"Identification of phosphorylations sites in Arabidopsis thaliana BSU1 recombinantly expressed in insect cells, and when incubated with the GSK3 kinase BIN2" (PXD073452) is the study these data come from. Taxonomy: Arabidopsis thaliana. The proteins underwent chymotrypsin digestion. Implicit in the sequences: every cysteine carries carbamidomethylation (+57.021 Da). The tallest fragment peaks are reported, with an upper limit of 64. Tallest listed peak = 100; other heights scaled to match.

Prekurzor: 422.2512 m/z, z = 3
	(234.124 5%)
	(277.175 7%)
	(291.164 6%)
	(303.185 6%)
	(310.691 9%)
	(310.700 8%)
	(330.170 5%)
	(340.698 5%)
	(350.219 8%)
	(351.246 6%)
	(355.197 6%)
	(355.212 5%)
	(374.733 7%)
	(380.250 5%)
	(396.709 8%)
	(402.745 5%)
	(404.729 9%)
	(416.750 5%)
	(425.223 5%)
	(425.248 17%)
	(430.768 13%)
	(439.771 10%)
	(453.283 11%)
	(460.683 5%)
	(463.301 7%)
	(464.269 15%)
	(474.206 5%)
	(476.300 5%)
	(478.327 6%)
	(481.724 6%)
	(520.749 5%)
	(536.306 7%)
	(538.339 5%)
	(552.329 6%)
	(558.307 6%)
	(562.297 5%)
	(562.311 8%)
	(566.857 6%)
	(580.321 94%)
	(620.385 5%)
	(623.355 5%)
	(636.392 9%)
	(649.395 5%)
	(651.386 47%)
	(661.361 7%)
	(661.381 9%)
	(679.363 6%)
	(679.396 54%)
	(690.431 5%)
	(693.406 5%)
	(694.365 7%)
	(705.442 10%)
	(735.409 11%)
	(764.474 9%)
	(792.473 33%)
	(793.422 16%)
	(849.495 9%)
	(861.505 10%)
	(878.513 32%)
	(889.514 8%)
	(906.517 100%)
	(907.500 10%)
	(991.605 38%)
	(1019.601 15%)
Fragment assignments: 580.321 [b6] | 679.396 [b7] | 792.473 [b8] | 849.495 [b9] | 425.248 [b9(2+)] | 906.517 [b10] | 1019.601 [b11] | 562.311 [b6-H2O] | 661.381 [b7-H2O] | 552.329 [a6] | 764.474 [a8] | 991.605 [a11] | 350.219 [internal LHV] | 463.301 [internal LHVI]
Top hit: GGSKLHVIGGILN (99%)
Calculated mass: 1263.7299 Da | Mass error: +1.5 ppm | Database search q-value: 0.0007 | Precursor neutral mass: 1263.732 Da | Order not fixed by the main ion series: G1-H6, L12-N13